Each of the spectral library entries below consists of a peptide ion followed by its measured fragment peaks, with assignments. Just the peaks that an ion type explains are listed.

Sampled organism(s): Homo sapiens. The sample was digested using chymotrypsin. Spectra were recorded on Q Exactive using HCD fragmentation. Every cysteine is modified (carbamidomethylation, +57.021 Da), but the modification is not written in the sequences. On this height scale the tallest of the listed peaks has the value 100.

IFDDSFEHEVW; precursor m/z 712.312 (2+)
120.0810 64 [immonium F] | 159.0915 10 [immonium W] | 205.0971 33 [y1] | 233.1647 100 [a2] | 261.1597 26 [b2] |
304.1649 6 [y2] | 366.1761 9 [internal HEV] | 376.1855 7 [b3] | 378.1304 6 [internal FDD] | 396.1505 6 [internal EHE] |
560.7350 5 [b9^2+] | 570.2668 15 [y4] | 933.4054 8 [y7] | 991.4148 8 [b8] | 1048.4310 8 [y8] |
1120.4569 27 [b9] | 1145.4498 5 [y9-H2O] | 1163.4636 32 [y9] | 1219.5259 14 [b10] | 1310.5327 22 [y10]
Posterior probability: 0.99

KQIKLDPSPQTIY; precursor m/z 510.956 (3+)
120.0809 17 [b2-H2O^2+] | 136.0757 67 [immonium Y] | 157.0972 5 [internal PS-CO] | 182.0812 100 [y1] | 185.0919 9 [internal PS] |
187.1441 11 [internal TI-CO] | 198.1233 8 [internal PQ-CO] | 215.1389 7 [internal TI] | 226.1185 28 [internal PQ] | 240.1339 9 [b2-NH3] |
242.1495 5 [internal QI] | 295.1658 7 [y2] | 309.1555 30 [internal PQT-H2O] | 327.1660 11 [internal PQT] | 363.7282 6 [b6^2+] |
370.2450 15 [b3] | 446.7673 7 [b8-H2O^2+] | 455.7713 22 [b8^2+] | 504.2996 11 [b9^2+] | 559.8157 6 [b10-NH3^2+] |
568.3271 35 [b10^2+] | 609.8457 41 [b11-H2O^2+] | 611.4206 6 [b5] | 618.8508 23 [b11^2+] | 726.4517 21 [b6] |
892.5292 7 [b8-H2O] | 910.5360 25 [b8]
Posterior probability: 0.99

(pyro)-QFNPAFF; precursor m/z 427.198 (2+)
120.0809 100 [immonium F] | 141.1019 7 [internal PA-CO] | 166.0860 42 [y1] | 169.0972 12 [internal PA] | 212.1031 5 [internal NP] |
231.1127 18 [a2] | 259.1063 7 [b2] | 283.1395 4 [internal NPA] | 313.1542 12 [y2] | 316.1662 4 [internal PAF] |
373.1499 48 [b3] | 442.2062 11 [a4] | 470.2037 20 [b4] | 481.2420 2 [y4] | 524.2140 4 [b5-NH3] |
541.2390 3 [b5]
Posterior probability: 0.99

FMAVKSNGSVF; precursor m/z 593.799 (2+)
120.0809 100 [immonium F] | 143.1178 21 [internal AV-CO] | 159.1124 5 [internal SV-CO] | 166.0862 79 [y1] | 171.1128 8 [internal AV] |
172.0713 8 [internal NG] | 187.1070 6 [internal SV] | 251.1211 85 [a2] | 265.1545 16 [y2] | 279.1157 38 [b2] |
350.1526 25 [b3] | 421.2282 7 [a4] | 449.2226 7 [b4] | 452.7202 6 [b9-H2O^2+] | 738.3787 17 [y7] |
835.4119 5 [b8] | 837.4467 12 [y8] | 904.4340 15 [b9-H2O] | 908.4839 38 [y9] | 922.4454 17 [b9] |
1021.5117 7 [b10]
Posterior probability: 0.99